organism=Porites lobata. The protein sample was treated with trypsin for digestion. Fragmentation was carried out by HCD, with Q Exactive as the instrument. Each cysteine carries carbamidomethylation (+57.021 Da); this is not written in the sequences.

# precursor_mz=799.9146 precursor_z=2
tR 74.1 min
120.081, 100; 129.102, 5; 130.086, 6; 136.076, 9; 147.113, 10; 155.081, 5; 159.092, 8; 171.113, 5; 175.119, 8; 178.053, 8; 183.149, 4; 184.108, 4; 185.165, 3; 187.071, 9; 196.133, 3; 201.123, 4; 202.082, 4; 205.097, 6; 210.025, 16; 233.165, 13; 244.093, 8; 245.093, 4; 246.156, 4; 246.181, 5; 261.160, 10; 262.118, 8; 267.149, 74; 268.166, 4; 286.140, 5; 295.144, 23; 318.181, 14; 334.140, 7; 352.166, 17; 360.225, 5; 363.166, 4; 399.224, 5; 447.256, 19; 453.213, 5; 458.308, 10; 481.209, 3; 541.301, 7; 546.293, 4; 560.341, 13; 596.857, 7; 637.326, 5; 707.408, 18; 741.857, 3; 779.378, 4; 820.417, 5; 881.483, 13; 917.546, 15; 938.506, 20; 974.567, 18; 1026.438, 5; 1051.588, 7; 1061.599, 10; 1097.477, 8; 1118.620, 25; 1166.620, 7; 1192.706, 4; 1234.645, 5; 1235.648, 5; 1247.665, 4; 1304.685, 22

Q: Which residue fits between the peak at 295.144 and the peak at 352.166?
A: The residue mass of glycine (G) is 57.021, which matches the gap of 57.022.

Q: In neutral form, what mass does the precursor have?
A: Neutral mass = 2 × (m/z − 1.00728) = 1597.815 Da.

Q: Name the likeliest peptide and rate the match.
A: FFGEGSGPIFLSNVK (confidence 99%)

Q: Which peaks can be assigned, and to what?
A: F immonium = 120.081 | a2 = 267.149 | y11 = 1118.620 | b2 = 295.144 | y13 = 1304.685 | y4 = 447.256 | y9 = 974.567 | y6 = 707.408 | b3 = 352.166 | y8 = 917.546 | y5 = 560.341 | int(IF-CO) = 233.165 | y1 = 147.113 | int(IF) = 261.160 | y10 = 1061.599 | int(GE) = 187.071 | int(GEG) = 244.093 | int(FGE) = 334.140 | y1-NH3 = 130.086 | int(FG) = 205.097 | y1-H2O = 129.102 | a4 = 453.213 | y3 = 360.225 | int(GP) = 155.081 | y2 = 246.181 | y12 = 1247.665 | int(SN) = 202.082 | int(LS) = 201.123 | int(GPI) = 268.166 | b4 = 481.209

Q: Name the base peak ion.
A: The ion F immonium gives the peak at m/z 120.081; it corresponds to the immonium ion of phenylalanine.

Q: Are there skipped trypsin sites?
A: None present.

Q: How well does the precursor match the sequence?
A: The computed m/z is 799.9143; the error is therefore +0.4 ppm.

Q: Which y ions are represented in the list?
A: y1, y2, y3, y4, y5, y6, y8, y9, y10, y11, y12 and y13.